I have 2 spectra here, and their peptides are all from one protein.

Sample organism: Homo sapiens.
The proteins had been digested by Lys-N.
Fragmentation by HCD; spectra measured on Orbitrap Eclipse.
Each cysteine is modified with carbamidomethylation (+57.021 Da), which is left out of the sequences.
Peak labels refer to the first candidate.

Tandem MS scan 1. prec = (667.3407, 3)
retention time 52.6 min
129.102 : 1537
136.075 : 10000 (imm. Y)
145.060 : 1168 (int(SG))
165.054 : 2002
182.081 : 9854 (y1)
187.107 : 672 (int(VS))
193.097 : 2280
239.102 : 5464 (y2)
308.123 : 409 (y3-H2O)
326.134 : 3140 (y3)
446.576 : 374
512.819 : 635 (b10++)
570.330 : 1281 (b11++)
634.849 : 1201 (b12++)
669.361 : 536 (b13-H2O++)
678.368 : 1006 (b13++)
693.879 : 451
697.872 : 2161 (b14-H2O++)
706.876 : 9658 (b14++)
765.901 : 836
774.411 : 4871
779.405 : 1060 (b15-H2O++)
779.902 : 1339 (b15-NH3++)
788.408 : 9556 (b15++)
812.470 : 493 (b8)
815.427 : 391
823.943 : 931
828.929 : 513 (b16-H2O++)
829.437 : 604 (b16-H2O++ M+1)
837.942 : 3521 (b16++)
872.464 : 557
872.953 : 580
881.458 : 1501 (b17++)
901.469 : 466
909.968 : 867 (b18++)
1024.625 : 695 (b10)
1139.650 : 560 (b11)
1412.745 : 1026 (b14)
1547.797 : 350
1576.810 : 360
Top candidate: KGKAGRVDLVDESGYVSGY, almost certain

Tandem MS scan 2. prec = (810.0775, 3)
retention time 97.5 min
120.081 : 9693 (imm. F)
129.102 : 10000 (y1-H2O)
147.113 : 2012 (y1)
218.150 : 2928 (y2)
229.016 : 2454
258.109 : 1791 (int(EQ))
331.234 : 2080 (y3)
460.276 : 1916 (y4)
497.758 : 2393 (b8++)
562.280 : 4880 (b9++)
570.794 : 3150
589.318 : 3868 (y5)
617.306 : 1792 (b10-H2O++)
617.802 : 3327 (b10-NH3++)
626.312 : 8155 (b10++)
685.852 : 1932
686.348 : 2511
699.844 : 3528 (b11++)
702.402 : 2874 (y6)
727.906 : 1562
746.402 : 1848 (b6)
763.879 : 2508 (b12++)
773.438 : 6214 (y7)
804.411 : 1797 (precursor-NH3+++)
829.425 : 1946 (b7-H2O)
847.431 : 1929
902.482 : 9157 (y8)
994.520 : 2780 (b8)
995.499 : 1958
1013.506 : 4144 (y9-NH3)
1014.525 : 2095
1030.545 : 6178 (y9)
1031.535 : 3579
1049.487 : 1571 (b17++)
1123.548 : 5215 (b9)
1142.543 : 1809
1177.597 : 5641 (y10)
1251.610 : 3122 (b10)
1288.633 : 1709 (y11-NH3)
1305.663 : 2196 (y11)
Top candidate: KSCRTITFEQFQEALEELAK, almost certain

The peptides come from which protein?
Tubulin polymerization-promoting protein (TPPP, O94811).

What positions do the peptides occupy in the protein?
KSCRTITFEQFQEALEELAK (106-125), KGKAGRVDLVDESGYVSGY (187-205).

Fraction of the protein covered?
Coverage by residue: 39 of 219 (18%).